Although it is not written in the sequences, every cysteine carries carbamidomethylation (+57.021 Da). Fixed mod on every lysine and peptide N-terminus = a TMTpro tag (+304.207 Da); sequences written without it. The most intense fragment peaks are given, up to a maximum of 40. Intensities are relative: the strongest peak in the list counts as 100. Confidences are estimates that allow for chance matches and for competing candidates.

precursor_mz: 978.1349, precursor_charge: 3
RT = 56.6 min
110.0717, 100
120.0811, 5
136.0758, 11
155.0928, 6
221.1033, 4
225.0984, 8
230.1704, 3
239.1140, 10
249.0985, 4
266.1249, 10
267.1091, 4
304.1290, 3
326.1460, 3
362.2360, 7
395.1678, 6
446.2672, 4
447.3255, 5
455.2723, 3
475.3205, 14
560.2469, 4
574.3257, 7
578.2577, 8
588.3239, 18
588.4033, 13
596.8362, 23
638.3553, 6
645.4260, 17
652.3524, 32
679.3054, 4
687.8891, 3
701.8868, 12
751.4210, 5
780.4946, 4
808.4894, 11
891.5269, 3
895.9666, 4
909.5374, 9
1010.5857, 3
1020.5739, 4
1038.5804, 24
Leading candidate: GILGYTEHQVVSSDFNSDTHSSTF, 99%
Mods: only the fixed ones; Calculated mass: 2931.3847 Da; Mass error: -0.6 ppm; Share of listed intensity explained: 86%
Fragment annotation:
578.2577 y5
679.3054 y6
362.2360 b1
475.3205 b2
588.4033 b3
645.4260 b4
808.4894 b5
909.5374 b6
1038.5804 b7
588.3239 b8++
652.3524 b9++
701.8868 b10++
751.4210 b11++
895.9666 b14++
560.2469 y5-H2O
891.5269 b6-H2O
1020.5739 b7-H2O
447.3255 a2
780.4946 a5
1010.5857 a7
221.1033 internal TH-H2O
225.0984 internal HS
239.1140 internal TH
249.0985 internal EH-H2O
266.1249 internal HQ
267.1091 internal EH
326.1460 internal THS
395.1678 internal EHQ
110.0717 imm H
120.0811 imm F
136.0758 imm Y

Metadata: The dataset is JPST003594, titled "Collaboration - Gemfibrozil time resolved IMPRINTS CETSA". Taxon: Homo sapiens. Recorded for this sample: strain: PC3; fraction: 7. Enzymatic digestion was performed using trypsin. Fragmentation was carried out by HCD, with Q Exactive as the instrument.